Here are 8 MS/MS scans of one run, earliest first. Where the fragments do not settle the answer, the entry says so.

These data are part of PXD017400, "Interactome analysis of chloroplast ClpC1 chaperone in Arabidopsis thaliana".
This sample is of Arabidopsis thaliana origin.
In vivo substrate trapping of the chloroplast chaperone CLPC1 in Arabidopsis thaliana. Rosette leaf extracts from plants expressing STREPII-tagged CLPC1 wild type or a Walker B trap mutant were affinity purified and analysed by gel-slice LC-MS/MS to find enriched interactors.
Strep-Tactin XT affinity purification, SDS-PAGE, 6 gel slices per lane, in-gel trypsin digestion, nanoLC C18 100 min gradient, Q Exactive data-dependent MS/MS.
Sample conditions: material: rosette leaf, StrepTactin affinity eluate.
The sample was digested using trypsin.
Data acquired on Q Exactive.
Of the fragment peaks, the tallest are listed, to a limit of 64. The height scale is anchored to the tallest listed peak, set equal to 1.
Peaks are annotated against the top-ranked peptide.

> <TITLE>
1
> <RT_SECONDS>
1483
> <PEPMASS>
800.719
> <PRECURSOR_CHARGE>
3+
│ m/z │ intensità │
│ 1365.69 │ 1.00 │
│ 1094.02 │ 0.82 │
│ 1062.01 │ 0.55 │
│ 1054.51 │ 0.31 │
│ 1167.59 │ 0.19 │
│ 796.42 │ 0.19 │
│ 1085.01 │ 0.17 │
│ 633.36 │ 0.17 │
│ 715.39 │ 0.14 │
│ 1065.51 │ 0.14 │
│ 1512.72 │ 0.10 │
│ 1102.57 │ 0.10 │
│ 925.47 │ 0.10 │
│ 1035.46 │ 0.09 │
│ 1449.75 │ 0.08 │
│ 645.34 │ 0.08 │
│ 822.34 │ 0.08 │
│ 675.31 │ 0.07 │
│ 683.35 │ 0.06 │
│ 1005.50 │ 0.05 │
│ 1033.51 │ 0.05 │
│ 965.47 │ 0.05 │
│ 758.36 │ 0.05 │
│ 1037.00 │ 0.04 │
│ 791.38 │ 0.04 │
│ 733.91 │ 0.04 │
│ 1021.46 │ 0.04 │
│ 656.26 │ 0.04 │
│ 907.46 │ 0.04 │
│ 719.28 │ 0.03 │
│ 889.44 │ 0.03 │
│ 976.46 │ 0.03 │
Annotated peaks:
y6 633.36
y7 796.42
y8 925.47
y9 1054.51
y10 1167.59
y12 1365.69
y12(2+) 683.35
y13 1512.72
y19(2+) 1037.00
y20(2+) 1065.51
y21(2+) 1094.02
b11 1035.46
y8-18 907.46
y20-64(2+) 1033.51
y21-18(2+) 1085.01
Best hit: NVGGGSSSNKM(ox)PTLEEYGTNLTK, probability 0.90
Chemical formula: C99H162N28O39S
Calculated monoisotopic mass: 2399.1275 Da
Bond coverage: 10 of 22
From protein: Chaperone protein ClpC1, chloroplastic (CLPC1, Q9FI56)

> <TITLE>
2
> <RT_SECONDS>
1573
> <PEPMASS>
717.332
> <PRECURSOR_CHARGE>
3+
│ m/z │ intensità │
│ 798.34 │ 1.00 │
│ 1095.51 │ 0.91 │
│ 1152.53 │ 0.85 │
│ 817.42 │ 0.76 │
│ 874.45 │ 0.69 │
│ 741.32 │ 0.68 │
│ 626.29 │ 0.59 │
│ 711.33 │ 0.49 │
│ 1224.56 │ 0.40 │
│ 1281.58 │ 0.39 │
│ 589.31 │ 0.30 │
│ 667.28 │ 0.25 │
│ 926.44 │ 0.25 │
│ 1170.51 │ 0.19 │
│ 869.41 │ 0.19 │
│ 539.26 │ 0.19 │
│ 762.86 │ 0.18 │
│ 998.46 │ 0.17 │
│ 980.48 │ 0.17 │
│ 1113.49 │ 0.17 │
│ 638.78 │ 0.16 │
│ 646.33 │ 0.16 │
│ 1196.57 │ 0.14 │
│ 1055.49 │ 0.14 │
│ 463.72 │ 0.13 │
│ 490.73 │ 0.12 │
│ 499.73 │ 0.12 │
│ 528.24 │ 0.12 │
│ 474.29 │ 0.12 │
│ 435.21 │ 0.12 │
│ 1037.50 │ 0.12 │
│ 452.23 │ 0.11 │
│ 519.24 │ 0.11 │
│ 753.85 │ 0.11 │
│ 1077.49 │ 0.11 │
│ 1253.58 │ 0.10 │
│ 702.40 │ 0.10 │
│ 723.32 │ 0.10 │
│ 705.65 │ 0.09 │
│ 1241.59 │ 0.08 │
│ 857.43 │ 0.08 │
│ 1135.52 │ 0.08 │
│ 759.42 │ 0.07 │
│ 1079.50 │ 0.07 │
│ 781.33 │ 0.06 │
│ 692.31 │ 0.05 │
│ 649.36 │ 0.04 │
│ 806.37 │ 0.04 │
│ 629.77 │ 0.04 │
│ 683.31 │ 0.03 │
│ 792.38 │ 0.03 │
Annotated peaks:
y3 452.23
y4 539.26
y5 626.29
y6 741.32
y7 926.44
y7(2+) 463.72
y8 1055.49
y8(2+) 528.24
y9 1170.51
y10(2+) 667.28
y12(2+) 781.33
b5 589.31
b6 702.40
b7 817.42
b8 980.48
b9 1095.51
b10 1224.56
b12(2+) 762.86
b13(2+) 806.37
y6-18 723.32
y8-18(2+) 519.24
b9-18 1077.49
b12-18(2+) 753.85
a10 1196.57
precursor-18(3+) 711.33
Best hit: RIGFDLDYDEK(cam)DSSYNR, probability 0.35 / RIGFDLD(cam)YDEKDSSYNR, probability 0.15 / RIGFDLDYD(cam)EKDSSYNR, probability 0.05 / RIGFDLDYDEKD(cam)SSYNR, probability 0.05
The site of the modification is ambiguous.

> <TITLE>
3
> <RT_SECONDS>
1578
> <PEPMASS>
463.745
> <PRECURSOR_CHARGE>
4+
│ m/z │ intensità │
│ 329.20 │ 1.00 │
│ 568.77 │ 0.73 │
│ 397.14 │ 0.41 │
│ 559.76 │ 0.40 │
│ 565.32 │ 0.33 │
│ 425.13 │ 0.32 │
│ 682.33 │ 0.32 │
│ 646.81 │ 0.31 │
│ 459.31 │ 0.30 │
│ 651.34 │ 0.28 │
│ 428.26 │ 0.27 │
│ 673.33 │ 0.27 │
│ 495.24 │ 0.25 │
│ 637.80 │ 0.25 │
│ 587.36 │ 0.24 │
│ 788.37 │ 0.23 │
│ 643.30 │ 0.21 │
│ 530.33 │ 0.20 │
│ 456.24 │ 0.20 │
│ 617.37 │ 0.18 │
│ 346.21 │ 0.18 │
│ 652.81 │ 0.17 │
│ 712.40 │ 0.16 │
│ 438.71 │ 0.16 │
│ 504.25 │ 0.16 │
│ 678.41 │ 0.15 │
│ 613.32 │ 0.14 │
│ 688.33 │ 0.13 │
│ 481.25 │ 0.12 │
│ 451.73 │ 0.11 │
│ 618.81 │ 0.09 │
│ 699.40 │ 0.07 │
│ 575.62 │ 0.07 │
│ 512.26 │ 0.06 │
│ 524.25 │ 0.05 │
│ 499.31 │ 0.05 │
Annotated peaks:
y3 346.21
y5 530.33
y6 617.37
b8(2+) 504.25
b9(2+) 568.77
y7-17 699.40
b8-18(2+) 495.24
b11-18(2+) 652.81
Best hit: DREIELRAEVSAIQAK with an aluminium ion in place of three protons (+23.958 Da); the site is not settled, probability 0.40

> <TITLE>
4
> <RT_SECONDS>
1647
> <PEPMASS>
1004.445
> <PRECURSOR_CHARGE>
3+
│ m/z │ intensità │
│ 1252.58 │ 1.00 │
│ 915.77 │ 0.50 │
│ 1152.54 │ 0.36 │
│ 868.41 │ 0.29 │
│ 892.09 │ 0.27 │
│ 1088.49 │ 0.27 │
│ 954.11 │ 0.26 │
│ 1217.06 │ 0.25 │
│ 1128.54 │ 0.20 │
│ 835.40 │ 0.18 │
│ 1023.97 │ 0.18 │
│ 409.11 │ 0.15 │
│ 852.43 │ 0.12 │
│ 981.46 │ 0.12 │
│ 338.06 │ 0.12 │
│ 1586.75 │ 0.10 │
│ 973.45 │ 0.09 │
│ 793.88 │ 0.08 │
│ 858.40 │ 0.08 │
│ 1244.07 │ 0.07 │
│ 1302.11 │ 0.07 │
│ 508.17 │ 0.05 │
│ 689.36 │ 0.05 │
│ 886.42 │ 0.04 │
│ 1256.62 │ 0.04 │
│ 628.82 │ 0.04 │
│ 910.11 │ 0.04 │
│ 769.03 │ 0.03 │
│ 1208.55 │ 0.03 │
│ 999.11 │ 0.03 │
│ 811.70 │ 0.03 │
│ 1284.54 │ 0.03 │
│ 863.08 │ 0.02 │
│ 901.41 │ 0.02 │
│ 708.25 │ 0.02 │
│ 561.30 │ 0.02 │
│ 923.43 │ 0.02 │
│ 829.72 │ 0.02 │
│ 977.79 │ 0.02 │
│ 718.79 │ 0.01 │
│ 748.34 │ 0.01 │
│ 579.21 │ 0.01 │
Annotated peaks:
y5 561.30
y6 689.36
y7 852.43
y8 981.46
y9 1128.54
y10 1256.62
y10(2+) 628.82
y14 1586.75
y14(2+) 793.88
y15(2+) 858.40
y17(2+) 973.45
y18(2+) 1023.97
y19(2+) 1088.49
y20(2+) 1152.54
y21(2+) 1217.06
y22(2+) 1252.58
y23(2+) 1302.11
y24(3+) 892.09
y25(3+) 915.77
y26(3+) 954.11
b3 338.06
b4 409.11
b5 508.17
b6 579.21
b7 708.25
y7-17 835.40
y21-17(2+) 1208.55
y22-17(2+) 1244.07
Best hit: C(triox)DAAVAEKETTEEGSGEKFEYQAEVSR, probability 0.85
Chemical formula: C123H191N33O53S
Calculated monoisotopic mass: 3010.2986 Da
Bond coverage: 18 of 26

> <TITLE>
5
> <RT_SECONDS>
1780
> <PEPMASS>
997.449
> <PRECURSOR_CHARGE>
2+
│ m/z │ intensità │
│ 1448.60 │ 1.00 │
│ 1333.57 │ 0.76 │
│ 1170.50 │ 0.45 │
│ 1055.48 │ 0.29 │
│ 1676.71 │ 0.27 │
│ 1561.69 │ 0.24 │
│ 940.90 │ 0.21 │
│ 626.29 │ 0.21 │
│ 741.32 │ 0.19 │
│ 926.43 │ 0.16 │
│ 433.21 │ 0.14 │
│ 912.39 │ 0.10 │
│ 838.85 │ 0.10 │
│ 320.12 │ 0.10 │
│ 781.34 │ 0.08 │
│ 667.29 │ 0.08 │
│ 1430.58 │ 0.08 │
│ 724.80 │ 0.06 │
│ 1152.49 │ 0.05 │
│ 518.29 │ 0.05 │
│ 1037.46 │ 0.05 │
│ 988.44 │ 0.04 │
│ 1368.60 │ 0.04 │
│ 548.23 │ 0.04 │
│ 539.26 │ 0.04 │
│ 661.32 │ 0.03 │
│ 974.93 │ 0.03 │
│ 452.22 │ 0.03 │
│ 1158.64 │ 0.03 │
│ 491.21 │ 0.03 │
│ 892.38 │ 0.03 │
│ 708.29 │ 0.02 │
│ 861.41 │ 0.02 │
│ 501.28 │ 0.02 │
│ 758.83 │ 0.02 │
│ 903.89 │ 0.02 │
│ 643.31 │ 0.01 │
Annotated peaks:
y3 452.22
y4 539.26
y5 626.29
y6 741.32
y7 926.43
y8 1055.48
y9 1170.50
y10 1333.57
y10(2+) 667.29
y11 1448.60
y11(2+) 724.80
y12 1561.69
y12(2+) 781.34
y13 1676.71
y13(2+) 838.85
y14(2+) 912.39
y15(2+) 940.90
b4 433.21
b6 661.32
b11 1368.60
y8-18 1037.46
y9-18 1152.49
y11-18 1430.58
y14-17(2+) 903.89
b6-18 643.31
precursor-18(2+) 988.44
Best hit: IGFDLDYDEK(cam)DSSYNR, probability 0.70

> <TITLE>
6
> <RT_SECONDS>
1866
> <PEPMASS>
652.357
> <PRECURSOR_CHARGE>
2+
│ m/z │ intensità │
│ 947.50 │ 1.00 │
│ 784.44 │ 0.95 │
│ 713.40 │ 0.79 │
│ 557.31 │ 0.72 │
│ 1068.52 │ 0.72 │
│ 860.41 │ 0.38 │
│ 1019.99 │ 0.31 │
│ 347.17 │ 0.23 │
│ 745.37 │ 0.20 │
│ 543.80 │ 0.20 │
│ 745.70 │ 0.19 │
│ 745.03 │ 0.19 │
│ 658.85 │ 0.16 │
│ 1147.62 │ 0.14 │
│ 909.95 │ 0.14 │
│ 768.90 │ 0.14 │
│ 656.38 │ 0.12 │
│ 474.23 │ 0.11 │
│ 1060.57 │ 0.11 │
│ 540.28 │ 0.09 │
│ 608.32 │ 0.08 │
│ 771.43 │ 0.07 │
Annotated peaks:
y3 347.17
y5 557.31
y6 656.38
y8 784.44
y9 947.50
y10 1060.57
y11 1147.62
y5-17 540.28
Best hit: GVSLYAGVPLN(deam)GR, probability 0.90
Chemical formula: C58H94N16O18
Calculated monoisotopic mass: 1302.6932 Da
Bond coverage: 7 of 12
From protein: Subtilisin-like protease SBT1.6 (SBT1.6, O49607)

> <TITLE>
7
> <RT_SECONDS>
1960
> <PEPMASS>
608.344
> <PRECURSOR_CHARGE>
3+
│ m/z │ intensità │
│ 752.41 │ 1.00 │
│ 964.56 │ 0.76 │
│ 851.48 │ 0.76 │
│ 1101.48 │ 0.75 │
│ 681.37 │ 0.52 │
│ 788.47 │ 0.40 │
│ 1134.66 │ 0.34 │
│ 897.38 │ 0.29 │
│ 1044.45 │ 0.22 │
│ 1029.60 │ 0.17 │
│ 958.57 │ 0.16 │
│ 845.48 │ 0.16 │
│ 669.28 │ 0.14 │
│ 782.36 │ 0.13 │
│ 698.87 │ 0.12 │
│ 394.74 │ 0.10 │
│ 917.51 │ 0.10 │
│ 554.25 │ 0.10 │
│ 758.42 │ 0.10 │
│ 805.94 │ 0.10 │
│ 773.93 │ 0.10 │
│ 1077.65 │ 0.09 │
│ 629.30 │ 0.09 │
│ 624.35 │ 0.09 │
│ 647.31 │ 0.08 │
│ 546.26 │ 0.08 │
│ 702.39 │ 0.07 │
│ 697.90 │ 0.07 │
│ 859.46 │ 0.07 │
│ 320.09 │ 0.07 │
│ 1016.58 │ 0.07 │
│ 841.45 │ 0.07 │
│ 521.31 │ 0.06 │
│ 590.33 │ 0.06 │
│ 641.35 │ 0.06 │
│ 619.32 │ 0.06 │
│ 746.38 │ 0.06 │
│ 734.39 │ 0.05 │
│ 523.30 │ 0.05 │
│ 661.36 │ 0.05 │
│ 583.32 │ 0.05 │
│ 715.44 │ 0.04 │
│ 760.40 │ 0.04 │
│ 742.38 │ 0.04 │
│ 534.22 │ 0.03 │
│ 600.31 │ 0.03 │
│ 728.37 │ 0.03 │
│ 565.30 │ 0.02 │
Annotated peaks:
y3 523.30
y4 624.35
y5 681.37
y6 752.41
y7 851.48
y8 964.56
y9 1077.65
y10 1134.66
y11(2+) 641.35
y12(2+) 698.87
y14(2+) 805.94
b7 746.38
b8 859.46
y6-18 734.39
y14-64(2+) 773.93
b7-18 728.37
b8-18 841.45
int. DM(ox)G 320.09
Best hit: VITLDM(ox)GLLVAGTK(cam)YR, probability 0.70

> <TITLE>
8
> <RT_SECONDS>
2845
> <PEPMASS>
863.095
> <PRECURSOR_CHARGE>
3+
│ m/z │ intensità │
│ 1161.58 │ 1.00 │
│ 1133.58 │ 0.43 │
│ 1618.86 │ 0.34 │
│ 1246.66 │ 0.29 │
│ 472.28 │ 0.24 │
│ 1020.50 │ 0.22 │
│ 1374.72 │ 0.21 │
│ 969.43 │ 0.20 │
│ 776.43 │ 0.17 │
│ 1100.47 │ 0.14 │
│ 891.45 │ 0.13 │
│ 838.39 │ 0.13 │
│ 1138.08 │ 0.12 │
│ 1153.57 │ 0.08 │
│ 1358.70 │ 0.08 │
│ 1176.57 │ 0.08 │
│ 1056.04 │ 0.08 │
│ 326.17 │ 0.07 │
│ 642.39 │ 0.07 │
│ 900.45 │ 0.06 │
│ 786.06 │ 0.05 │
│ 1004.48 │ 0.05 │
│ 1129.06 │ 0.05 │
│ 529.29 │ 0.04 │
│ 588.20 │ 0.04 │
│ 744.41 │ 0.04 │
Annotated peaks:
y7 776.43
y8 891.45
y9 1020.50
y10 1133.58
y11 1246.66
y12 1374.72
y13(2+) 744.41
y14 1618.86
y20(2+) 1161.58
b7 838.39
b8 969.43
b9 1100.47
b17-17(2+) 1004.48
Best hit: (cam)-AHPDVFNMMLQILEDGRLTDSK, probability 0.25 / AH(cam)PDVFNMMLQILEDGRLTDSK, probability 0.15
The site of the modification is ambiguous.